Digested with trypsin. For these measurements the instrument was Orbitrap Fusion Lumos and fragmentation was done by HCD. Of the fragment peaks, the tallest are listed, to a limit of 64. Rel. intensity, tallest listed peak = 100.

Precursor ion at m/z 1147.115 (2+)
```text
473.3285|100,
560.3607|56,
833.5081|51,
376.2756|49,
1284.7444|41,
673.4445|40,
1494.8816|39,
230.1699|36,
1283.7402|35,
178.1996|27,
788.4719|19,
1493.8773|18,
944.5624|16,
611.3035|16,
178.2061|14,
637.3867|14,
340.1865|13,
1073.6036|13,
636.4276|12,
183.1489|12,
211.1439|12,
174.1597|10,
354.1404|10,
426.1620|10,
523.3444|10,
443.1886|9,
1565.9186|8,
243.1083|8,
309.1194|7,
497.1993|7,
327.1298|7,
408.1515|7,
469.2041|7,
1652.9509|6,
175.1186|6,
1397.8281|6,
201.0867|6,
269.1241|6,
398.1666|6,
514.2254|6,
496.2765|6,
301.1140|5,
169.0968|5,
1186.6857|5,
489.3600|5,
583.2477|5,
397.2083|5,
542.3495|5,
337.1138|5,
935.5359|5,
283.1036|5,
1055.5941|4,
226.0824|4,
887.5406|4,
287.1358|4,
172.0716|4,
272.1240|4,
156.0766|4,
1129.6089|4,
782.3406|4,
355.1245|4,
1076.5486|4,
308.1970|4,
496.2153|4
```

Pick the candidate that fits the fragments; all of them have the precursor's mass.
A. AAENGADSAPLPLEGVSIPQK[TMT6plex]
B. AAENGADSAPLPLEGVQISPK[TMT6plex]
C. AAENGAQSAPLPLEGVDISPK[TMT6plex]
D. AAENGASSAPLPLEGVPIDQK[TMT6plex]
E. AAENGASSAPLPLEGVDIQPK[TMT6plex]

The answer is C, AAENGAQSAPLPLEGVDISPK[TMT6plex]. Per candidate, the matched b and y ions number 4 for A, 7 for B, 14 for C, 4 for D and 5 for E.

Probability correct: 99%
Peak annotations:
  473.3285 y2
  560.3607 y3
  376.2756 y1
  1284.7444 y10+i
  673.4445 y4
  230.1699 intact tag
  1283.7402 y10
  788.4719 y5
  1493.8773 y12
  944.5624 y7
  611.3035 int. PLEGVD
  340.1865 int. PLE
  1073.6036 y8
  183.1489 int. PL-CO
  211.1439 int. PL
  426.1620 b5-NH3
  443.1886 b5
  243.1083 int. NGA
  497.1993 b6-NH3
  201.0867 int. AE
  269.1241 int. AQS-H2O
  514.2254 b6
  496.2765 int. PLEGV
  301.1140 int. ENG
  169.0968 int. AP
  1186.6857 y9
  397.2083 int. PLEG
  542.3495 y3-H2O
  283.1036 int. ENG-H2O
  1055.5941 y8-H2O
  887.5406 y6
  287.1358 int. AQS
  172.0716 int. NG
  272.1240 b3
  782.3406 b9-H2O
  308.1970 int. PLP
  496.2153 b6-H2O